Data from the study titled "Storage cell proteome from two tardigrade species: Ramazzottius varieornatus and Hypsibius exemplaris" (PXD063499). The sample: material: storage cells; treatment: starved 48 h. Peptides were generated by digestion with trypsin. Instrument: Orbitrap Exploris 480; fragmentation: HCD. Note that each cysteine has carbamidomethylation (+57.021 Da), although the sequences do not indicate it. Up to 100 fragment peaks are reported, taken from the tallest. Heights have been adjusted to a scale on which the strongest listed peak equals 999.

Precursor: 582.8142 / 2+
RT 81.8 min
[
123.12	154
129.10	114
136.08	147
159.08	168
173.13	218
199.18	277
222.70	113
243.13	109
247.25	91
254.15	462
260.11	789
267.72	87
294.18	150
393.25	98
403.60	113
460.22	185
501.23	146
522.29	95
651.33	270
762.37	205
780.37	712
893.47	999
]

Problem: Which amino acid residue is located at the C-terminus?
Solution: K, that is, lysine.

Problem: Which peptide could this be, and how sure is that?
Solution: ASIIEEEVFK
Probability correct: 99%

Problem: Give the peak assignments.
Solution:
294.18: y2
393.25: y3
522.29: y4
651.33: y5
780.37: y6
893.47: y7
159.08: b2
129.10: y1-H2O
762.37: y6-H2O
254.15: b3-H2O
243.13: IE internal

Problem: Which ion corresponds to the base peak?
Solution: You are looking at y7 at m/z 893.47, which corresponds to the last 7 residues (IEEEVFK), charge 1+.

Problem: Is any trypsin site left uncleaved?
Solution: It has none.

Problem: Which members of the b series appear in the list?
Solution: b2.

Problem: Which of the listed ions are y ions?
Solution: y2, y3, y4, y5, y6 and y7.